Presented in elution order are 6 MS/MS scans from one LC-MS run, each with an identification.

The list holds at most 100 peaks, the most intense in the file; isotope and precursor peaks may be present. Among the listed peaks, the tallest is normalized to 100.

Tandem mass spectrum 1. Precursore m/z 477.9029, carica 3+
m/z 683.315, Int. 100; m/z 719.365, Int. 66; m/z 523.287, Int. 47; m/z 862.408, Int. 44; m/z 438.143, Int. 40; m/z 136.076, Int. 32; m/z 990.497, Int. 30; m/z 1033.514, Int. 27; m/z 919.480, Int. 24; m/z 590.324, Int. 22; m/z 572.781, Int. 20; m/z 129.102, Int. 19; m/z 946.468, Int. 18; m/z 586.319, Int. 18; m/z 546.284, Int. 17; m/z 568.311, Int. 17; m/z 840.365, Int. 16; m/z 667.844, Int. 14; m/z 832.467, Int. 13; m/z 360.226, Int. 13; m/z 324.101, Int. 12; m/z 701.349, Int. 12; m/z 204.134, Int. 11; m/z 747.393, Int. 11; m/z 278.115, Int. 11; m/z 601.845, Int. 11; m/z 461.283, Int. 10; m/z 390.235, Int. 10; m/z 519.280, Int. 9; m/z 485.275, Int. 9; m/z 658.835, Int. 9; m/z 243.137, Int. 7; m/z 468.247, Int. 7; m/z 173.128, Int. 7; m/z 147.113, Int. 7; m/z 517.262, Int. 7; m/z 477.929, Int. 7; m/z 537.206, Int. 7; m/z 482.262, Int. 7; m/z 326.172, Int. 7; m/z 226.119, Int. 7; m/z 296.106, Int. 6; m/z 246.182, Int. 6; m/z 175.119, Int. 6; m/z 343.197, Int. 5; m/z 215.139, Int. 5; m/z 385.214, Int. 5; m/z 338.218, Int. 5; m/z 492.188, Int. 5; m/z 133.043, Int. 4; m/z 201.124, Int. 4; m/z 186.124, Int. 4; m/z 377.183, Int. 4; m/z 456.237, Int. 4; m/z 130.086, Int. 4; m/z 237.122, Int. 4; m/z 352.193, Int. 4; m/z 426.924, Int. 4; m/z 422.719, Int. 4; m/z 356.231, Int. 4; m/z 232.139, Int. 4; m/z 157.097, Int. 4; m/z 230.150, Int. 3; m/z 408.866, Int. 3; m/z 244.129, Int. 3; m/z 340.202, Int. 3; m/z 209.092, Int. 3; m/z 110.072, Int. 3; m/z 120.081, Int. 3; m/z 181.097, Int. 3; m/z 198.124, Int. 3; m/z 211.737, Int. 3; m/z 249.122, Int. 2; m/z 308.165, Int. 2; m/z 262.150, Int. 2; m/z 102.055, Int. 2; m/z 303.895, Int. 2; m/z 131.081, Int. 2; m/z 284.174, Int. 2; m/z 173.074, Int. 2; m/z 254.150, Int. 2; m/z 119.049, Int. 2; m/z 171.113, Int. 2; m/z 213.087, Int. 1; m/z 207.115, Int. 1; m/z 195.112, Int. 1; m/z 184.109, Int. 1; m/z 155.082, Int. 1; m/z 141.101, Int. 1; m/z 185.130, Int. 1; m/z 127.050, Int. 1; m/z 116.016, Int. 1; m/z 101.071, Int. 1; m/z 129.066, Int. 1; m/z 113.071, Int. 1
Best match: NKLETYC[Carbamidomethyl]YNVK
ID confidence: very high
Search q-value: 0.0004
Marked peaks:
* 147.11 = y1+
* 246.18 = y2+
* 360.23 = y3+
* 523.29 = y4+
* 262.15 = y4++
* 683.32 = y5+
* 356.23 = b3+
* 485.28 = b4+
* 243.14 = b4++
* 586.32 = b5+
* 129.10 = y1-H2O+
* 130.09 = y1-NH3+
* 343.20 = y3-NH3+
* 226.12 = b2-NH3+
* 113.07 = b2-H2O++
* 338.22 = b3-H2O+
* 468.25 = b4-NH3+
* 568.31 = b5-H2O+
* 377.18 = internal YNV
* 438.14 = internal C[Carbamidomethyl]YN
* 102.06 = imm E
* 133.04 = imm C(cam)
* 136.08 = imm Y

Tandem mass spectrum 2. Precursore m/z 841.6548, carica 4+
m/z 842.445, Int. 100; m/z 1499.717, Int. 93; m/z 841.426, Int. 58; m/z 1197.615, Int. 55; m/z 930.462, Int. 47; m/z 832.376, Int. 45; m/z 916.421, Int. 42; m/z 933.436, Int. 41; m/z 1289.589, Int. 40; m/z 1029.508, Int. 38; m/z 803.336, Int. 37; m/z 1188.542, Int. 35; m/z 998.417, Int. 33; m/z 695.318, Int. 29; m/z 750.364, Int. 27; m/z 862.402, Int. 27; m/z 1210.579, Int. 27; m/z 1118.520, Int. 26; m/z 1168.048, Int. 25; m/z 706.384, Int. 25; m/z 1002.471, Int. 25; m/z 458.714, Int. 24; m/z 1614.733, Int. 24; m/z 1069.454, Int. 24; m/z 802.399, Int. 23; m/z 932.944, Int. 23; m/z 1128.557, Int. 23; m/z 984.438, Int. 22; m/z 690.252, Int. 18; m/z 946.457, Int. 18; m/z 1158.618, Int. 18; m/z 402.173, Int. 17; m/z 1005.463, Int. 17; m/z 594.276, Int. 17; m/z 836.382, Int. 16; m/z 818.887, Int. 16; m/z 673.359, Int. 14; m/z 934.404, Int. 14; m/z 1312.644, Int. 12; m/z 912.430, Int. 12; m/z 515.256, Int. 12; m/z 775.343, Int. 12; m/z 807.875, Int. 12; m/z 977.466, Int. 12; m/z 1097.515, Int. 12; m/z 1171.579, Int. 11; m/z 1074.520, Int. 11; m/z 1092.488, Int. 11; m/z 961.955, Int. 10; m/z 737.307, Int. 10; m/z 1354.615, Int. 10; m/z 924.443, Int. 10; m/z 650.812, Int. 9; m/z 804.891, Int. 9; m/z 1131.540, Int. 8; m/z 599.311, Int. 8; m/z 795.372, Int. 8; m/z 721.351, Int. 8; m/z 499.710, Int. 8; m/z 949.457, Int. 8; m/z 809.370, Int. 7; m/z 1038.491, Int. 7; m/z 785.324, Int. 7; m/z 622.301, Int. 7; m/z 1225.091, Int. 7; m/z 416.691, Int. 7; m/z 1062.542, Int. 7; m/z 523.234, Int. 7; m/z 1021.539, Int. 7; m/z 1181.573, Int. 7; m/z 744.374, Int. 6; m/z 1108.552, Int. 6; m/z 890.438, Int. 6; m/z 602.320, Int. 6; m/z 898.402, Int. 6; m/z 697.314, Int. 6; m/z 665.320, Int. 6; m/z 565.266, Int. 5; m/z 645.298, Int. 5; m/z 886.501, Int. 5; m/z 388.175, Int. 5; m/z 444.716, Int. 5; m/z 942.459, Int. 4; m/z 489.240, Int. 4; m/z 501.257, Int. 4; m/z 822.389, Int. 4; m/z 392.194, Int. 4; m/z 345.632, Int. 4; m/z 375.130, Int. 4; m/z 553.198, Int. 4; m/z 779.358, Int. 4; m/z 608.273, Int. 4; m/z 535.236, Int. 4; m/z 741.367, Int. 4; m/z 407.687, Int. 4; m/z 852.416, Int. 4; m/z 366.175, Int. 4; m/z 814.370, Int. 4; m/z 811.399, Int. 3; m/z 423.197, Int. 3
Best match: ANHDDHLIIVGDAAGHIDPLTGEGIHTAMMGGK
ID confidence: very high
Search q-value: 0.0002
Marked peaks:
* 392.19 = y4+
* 523.23 = y5+
* 594.28 = y6+
* 695.32 = y7+
* 832.38 = y8+
* 416.69 = y8++
* 1002.47 = y10+
* 1188.54 = y12+
* 1289.59 = y13+
* 645.30 = y13++
* 1614.73 = y16+
* 807.88 = y16++
* 1118.52 = y23++
* 1168.05 = y24++
* 553.20 = b5+
* 690.25 = b6+
* 345.63 = b6++
* 803.34 = b7+
* 402.17 = b7++
* 916.42 = b8+
* 458.71 = b8++
* 1029.51 = b9+
* 515.26 = b9++
* 1128.56 = b10+
* 650.81 = b12++
* 1499.72 = b15+
* 750.36 = b15++
* 818.89 = b16++
* 932.94 = b18++
* 622.30 = b18+++
* 1181.57 = b23++
* 890.44 = b26+++
* 814.37 = y8-H2O+
* 407.69 = y8-H2O++
* 785.32 = b7-H2O+
* 898.40 = b8-H2O+
* 1354.62 = b13-NH3+
* 741.37 = b15-H2O++
* 924.44 = b18-NH3++
* 775.34 = a7+
* 366.18 = internal DHL
* 423.20 = internal GHID

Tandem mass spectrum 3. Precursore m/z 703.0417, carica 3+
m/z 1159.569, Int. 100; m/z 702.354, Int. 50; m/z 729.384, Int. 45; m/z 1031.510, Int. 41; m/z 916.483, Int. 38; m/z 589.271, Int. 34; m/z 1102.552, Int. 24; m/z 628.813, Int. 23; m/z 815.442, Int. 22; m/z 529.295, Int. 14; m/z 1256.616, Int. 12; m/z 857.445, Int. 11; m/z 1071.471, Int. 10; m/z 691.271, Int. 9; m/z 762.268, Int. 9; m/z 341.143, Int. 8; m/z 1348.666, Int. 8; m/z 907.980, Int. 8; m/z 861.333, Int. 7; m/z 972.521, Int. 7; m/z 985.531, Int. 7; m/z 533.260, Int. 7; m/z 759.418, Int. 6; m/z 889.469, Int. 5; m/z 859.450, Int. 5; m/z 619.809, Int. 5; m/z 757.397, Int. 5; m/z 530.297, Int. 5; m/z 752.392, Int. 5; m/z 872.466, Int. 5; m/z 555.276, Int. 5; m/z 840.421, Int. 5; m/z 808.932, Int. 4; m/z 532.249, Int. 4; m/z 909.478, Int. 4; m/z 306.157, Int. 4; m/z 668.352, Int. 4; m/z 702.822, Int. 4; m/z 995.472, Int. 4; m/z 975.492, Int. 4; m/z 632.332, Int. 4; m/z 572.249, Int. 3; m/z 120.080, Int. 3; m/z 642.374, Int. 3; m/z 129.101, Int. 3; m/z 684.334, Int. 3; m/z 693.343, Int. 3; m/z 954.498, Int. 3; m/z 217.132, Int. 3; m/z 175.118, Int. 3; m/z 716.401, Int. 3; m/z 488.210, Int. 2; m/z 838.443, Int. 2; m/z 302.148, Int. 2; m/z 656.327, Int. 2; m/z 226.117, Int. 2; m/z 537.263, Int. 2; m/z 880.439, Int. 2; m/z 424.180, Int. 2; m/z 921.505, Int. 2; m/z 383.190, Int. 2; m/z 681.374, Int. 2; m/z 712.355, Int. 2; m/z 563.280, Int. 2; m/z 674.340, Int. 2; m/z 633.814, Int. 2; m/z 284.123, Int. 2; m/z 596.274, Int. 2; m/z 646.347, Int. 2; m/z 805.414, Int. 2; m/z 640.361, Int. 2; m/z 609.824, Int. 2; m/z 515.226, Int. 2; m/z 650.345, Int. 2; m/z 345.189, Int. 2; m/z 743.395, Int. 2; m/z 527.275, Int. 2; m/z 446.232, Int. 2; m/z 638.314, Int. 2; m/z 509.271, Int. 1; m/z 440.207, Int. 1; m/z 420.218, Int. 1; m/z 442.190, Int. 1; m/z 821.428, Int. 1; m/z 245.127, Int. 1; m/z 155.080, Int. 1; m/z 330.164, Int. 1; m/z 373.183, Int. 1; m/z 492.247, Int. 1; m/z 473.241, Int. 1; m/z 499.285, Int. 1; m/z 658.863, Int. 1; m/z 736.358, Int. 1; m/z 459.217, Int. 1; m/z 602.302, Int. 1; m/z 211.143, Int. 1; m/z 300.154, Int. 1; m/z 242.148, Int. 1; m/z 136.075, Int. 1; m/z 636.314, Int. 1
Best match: KAALDFLESFKQPVSGVDR
ID confidence: very high
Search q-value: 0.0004
Marked peaks:
* 175.12 = y1+
* 446.23 = y4+
* 533.26 = y5+
* 632.33 = y6+
* 729.38 = y7+
* 857.45 = y8+
* 985.53 = y9+
* 1348.67 = y12+
* 954.50 = y17++
* 499.29 = b5+
* 646.35 = b6+
* 759.42 = b7+
* 975.49 = b9+
* 909.48 = b17++
* 712.36 = y7-NH3+
* 840.42 = y8-NH3+
* 420.22 = y8-H2O++
* 120.08 = imm F
Likely co-fragmented peptide: FPGADTLLGPEMR [z=2] - b2+ 245.13, b3+ 302.15, y2+ 306.16, b4+ 373.18, b5+ 488.21, y4+ 532.25, y5+ 589.27, y6+ 702.35, y7+ 815.44, y8+ 916.48, y9+ 1031.51, y10+ 1102.55, y11+ 1159.57, y12+ 1256.62

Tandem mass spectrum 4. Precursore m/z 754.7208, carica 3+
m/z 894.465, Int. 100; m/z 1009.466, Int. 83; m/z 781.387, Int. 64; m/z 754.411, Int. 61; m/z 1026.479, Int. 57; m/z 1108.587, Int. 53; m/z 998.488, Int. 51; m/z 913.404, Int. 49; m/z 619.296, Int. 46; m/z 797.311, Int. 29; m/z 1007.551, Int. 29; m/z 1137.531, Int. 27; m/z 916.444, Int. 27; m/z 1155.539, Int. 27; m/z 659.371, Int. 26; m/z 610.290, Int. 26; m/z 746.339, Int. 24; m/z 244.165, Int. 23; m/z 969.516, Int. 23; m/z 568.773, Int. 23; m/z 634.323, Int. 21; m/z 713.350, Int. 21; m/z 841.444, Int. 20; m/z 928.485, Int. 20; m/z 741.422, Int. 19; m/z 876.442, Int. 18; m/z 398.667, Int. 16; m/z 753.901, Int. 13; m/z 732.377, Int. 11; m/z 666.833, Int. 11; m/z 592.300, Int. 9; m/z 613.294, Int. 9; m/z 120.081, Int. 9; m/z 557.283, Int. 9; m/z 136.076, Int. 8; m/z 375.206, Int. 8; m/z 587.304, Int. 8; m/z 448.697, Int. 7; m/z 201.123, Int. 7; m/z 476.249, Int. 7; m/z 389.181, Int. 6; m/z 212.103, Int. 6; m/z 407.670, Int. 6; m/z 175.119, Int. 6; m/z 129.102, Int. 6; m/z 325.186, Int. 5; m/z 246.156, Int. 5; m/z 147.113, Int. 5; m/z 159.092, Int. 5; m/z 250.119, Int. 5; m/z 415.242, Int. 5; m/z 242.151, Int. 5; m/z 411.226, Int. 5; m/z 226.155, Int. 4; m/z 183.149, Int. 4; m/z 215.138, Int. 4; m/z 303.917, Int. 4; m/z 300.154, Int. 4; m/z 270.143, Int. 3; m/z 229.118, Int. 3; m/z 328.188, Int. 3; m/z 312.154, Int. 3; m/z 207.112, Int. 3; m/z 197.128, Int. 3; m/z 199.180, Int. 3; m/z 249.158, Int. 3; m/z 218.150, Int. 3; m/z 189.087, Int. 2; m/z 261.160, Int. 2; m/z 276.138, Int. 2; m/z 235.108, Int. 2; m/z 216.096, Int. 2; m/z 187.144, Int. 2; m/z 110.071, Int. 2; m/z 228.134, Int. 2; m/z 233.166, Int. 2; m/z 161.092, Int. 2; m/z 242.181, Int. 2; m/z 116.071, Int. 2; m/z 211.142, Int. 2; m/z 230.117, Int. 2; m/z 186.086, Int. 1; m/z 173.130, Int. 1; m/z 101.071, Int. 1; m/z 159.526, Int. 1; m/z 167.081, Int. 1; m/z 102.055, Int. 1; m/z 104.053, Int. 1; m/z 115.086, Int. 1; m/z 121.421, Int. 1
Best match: QGENNRDVIQTLLFSATMPK
ID confidence: very high
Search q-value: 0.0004
Marked peaks:
* 147.11 = y1+
* 244.17 = y2+
* 375.21 = y3+
* 476.25 = y4+
* 634.32 = y6+
* 781.39 = y7+
* 894.47 = y8+
* 1007.55 = y9+
* 1108.59 = y10+
* 186.09 = b2+
* 407.67 = b7++
* 913.40 = b8+
* 1026.48 = b9+
* 129.10 = y1-H2O+
* 226.16 = y2-H2O+
* 230.12 = y4-NH3++
* 876.44 = y8-H2O+
* 797.31 = b7-NH3+
* 398.67 = b7-H2O++
* 448.70 = b8-NH3++
* 1009.47 = b9-NH3+
* 1137.53 = b10-NH3+
* 568.77 = b10-H2O++
* 619.30 = b11-H2O++
* 732.38 = b13-H2O++
* 101.07 = a1+
* 998.49 = a9+
* 187.14 = internal TL-CO
* 197.13 = internal TL-H2O
* 207.11 = internal FS-CO
* 215.14 = internal TL
* 235.11 = internal FS
* 261.16 = internal LF
* 102.06 = imm E
* 104.05 = imm M
* 120.08 = imm F

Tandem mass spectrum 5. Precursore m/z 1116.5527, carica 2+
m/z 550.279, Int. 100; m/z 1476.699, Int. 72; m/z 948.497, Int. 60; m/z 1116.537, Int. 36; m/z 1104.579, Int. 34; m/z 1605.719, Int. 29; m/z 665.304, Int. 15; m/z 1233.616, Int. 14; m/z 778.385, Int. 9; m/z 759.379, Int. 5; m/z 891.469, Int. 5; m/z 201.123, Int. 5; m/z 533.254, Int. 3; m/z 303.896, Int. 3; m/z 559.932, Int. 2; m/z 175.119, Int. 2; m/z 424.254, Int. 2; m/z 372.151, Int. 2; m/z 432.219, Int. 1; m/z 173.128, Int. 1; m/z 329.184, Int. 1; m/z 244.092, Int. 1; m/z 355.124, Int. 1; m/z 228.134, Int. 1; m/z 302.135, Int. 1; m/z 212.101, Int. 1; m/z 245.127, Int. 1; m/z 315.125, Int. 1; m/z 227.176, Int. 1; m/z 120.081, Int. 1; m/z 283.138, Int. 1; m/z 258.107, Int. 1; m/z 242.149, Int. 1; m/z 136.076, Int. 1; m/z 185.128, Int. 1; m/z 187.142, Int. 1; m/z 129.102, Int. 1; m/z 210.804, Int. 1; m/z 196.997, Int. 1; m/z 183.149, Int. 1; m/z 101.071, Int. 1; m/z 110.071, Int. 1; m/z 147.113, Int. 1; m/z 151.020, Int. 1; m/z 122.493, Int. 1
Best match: SLLAGGQEGGEEGVGLIDPFMR
ID confidence: high
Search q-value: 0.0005
Marked peaks:
* 175.12 = y1+
* 550.28 = y4+
* 665.30 = y5+
* 778.39 = y6+
* 891.47 = y7+
* 948.50 = y8+
* 1104.58 = y10+
* 1233.62 = y11+
* 1476.70 = y14+
* 1605.72 = y15+
* 201.12 = b2+
* 533.25 = y4-NH3+
* 424.25 = b5-H2O+
* 173.13 = a2+
* 185.13 = internal LA
* 227.18 = internal LL
* 242.15 = internal LAG
* 244.09 = internal EGG
* 245.13 = internal PF
* 258.11 = internal QE
* 372.15 = internal GGQE
* 101.07 = imm Q
* 120.08 = imm F

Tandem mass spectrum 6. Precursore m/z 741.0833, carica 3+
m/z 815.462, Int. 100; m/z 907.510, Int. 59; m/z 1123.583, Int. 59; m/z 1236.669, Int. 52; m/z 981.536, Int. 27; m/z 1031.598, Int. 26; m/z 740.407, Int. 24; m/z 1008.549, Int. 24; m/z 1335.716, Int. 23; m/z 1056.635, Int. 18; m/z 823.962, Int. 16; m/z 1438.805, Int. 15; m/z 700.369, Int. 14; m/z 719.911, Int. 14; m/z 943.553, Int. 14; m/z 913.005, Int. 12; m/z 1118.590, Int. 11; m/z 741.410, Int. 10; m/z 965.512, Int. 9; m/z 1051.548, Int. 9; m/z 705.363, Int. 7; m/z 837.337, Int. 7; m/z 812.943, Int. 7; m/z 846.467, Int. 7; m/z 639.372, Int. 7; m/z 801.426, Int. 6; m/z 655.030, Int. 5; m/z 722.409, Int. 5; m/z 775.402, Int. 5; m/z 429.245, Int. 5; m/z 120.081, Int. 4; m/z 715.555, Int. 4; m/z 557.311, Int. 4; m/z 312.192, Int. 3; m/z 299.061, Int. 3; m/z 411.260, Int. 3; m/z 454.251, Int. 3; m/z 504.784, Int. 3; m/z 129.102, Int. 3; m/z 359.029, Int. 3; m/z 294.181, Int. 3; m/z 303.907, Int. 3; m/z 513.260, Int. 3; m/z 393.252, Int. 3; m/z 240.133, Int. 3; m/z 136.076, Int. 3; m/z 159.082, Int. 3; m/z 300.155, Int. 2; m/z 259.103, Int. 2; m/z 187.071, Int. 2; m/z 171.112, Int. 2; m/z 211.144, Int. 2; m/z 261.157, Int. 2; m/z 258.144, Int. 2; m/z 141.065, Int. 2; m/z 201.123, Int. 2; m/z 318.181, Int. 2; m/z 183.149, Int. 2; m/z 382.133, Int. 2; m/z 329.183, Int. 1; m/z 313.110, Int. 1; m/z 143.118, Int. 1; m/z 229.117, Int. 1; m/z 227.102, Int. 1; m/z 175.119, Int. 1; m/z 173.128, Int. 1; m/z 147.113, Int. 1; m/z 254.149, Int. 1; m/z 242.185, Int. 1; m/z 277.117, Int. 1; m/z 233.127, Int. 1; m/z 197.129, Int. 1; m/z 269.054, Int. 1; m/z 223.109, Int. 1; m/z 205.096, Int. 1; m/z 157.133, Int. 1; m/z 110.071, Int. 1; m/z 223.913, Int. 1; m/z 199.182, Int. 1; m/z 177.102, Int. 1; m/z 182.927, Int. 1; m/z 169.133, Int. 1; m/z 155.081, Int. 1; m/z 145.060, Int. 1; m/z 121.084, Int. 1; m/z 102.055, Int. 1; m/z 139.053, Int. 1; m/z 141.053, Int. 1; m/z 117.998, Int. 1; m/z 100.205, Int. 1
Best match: GSLFGLPLTVIDTPGLHVAASR
ID confidence: high
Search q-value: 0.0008
Marked peaks:
* 175.12 = y1+
* 907.51 = y9+
* 1008.55 = y10+
* 504.78 = y10++
* 1123.58 = y11+
* 1236.67 = y12+
* 823.96 = y16++
* 145.06 = b2+
* 258.14 = b3+
* 240.13 = b3-H2O+
* 557.31 = b6-H2O+
* 143.12 = internal GL-CO
* 155.08 = internal PG
* 171.11 = internal GL
* 173.13 = internal SL-CO
* 177.10 = internal FG-CO
* 183.15 = internal LP-CO
* 201.12 = internal SL
* 205.10 = internal FG
* 211.14 = internal LP
* 229.12 = internal ID
* 261.16 = internal LF
* 294.18 = internal PLT-H2O
* 312.19 = internal PLT
* 318.18 = internal LFG
* 329.18 = internal VAAS
* 411.26 = internal PLTV
* 639.37 = internal PLTVID
* 110.07 = imm H
* 120.08 = imm F
* 121.08 = imm F isotope

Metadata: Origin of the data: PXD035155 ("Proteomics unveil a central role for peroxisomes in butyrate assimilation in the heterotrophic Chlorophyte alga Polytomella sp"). Sample origin: Polytomella sp. SAG 198.80. Sample conditions: strain: SAG 198.80; material: cells; medium: HAP medium with acetate (1 gC/L); time: exponential growth phase. The proteins had been digested by trypsin. Spectrometer: Q Exactive HF.